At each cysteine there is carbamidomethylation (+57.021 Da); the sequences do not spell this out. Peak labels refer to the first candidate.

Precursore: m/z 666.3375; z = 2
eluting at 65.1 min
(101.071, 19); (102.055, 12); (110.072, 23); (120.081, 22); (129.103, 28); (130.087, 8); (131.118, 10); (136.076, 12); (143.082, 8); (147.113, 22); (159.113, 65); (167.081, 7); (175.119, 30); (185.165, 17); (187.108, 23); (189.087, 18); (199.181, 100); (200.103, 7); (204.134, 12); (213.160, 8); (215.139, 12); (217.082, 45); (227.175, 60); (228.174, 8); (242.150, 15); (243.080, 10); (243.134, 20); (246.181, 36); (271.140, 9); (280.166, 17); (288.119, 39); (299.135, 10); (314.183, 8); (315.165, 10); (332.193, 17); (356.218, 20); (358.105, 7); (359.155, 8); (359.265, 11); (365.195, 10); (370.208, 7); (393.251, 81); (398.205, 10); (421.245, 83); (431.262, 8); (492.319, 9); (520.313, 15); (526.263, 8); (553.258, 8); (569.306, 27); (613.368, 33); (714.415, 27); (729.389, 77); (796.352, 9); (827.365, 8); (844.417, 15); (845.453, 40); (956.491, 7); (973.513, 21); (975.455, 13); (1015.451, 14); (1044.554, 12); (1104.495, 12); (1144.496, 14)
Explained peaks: 101.071 imm(Q); 102.055 imm(E); 175.119 y1; 189.087 a2; 217.082 b2; 271.140 AAQ internal; 288.119 b3; 359.155 b4; 613.368 y5; 714.415 y6; 845.453 y7; 956.491 y8-NH3; 973.513 y8; 1044.554 y9
Assignment: SEAAQMTPEVLR (0.98)
Molecular formula: C55H94N16O20S; Share of listed intensity explained: 23%; Cleavages seen: 7 of 11; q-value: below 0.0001; Source protein: Apolipoprotein B receptor (Apobr, Q8VBT6); Species: Mus musculus; Observed mass: 1330.660 Da
Probably mixed in: ILEMDPSNVQGK (2+), giving 147.113 y1; 204.134 y2; 227.175 b2; 332.193 y3; 356.218 b3; 431.262 y4; 729.389 y7; 844.417 y8; 975.455 y9; 1104.495 y10

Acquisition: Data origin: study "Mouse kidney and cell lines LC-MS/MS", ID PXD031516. The material is from Mus musculus. Conditions of this sample: genotype: wild type. The digest was prepared with trypsin. Fragmentation type: HCD.